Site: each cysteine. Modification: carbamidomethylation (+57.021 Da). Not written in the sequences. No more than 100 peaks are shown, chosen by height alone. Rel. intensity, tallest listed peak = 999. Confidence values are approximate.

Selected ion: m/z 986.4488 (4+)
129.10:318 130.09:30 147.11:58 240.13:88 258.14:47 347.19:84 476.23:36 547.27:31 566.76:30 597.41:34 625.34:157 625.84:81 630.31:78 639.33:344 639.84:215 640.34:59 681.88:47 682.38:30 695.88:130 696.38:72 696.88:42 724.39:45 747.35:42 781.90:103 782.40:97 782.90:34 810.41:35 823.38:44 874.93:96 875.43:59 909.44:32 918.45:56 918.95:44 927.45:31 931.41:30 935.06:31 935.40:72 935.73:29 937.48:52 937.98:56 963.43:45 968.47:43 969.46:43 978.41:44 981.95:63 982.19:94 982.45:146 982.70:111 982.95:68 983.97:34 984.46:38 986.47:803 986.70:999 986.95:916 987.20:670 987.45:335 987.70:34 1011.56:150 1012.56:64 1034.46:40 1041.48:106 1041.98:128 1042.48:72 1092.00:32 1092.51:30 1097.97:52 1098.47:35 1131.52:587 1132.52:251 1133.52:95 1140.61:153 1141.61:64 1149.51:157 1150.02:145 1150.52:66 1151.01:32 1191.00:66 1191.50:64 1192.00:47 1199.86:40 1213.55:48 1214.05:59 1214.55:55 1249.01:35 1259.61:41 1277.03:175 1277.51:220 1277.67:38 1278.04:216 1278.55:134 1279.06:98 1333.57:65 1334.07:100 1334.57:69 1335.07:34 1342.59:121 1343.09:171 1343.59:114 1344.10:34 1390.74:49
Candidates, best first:
1. IRTLLGQNDEHIGDGESMDTDQEEKPATDEAAEAEK, 0.99
PTMs: none
Monoisotopic mass: 3941.7709 Da
Mass error: -1.2 ppm
Matched intensity: 55%
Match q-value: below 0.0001
Peak identities:
147.11 y1
347.19 y3
476.23 y4
547.27 y5
747.35 y7
963.43 y9
1034.46 y10
1131.52 y11
1259.61 y12
630.31 y12²⁺
823.38 y15²⁺
931.41 y17²⁺
1097.97 y20²⁺
1191.00 y22²⁺
1277.03 y24²⁺
1333.57 y25²⁺
935.06 y26³⁺
597.41 b5
1011.56 b9
1140.61 b10
1277.67 b11
639.33 b11²⁺
1390.74 b12
695.88 b12²⁺
724.39 b13²⁺
781.90 b14²⁺
810.41 b15²⁺
874.93 b16²⁺
918.45 b17²⁺
983.97 b18²⁺
1041.48 b19²⁺
1092.00 b20²⁺
1149.51 b21²⁺
1213.55 b22²⁺
1342.59 b24²⁺
129.10 y1-H2O
130.09 y1-NH3
258.14 y2-H2O
909.44 b17-H2O²⁺
981.95 precursor-H2O⁴⁺
982.19 precursor-NH3⁴⁺
639.84 b11²⁺ 13C
640.34 b11²⁺ 13C2
696.38 b12²⁺ 13C
696.88 b12²⁺ 13C2
782.40 b14²⁺ 13C
782.90 b14²⁺ 13C2
875.43 b16²⁺ 13C
918.95 b17²⁺ 13C
935.40 y26³⁺ 13C
935.73 y26³⁺ 13C2
982.45 precursor-NH3⁴⁺ 13C
982.70 precursor-NH3⁴⁺ 13C2
982.95 precursor-NH3⁴⁺ 13C3
1012.56 b9 13C
1041.98 b19²⁺ 13C
1042.48 b19²⁺ 13C2
1092.51 b20²⁺ 13C
1098.47 y20²⁺ 13C
1132.52 y11 13C
1133.52 y11 13C2
1141.61 b10 13C
1150.02 b21²⁺ 13C
1150.52 b21²⁺ 13C2
1191.50 y22²⁺ 13C
1192.00 y22²⁺ 13C2
1214.05 b22²⁺ 13C
1214.55 b22²⁺ 13C2
1334.07 y25²⁺ 13C
1334.57 y25²⁺ 13C2
1335.07 y25²⁺ 13C3
1343.09 b24²⁺ 13C
1343.59 b24²⁺ 13C2
1344.10 b24²⁺ 13C3

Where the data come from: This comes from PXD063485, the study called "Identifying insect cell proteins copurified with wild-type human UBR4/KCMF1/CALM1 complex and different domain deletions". Taxonomy: Trichoplusia ni. Experimental condition: strain: High Five cells; material: purified recombinant human UBR4/KCMF1/CALM1 complex with copurified insect proteins; extract: HisTrap affinity and size-exclusion purification. The protein sample was treated with trypsin for digestion. The spectra come from Orbitrap Exploris 480, and fragmentation was by HCD.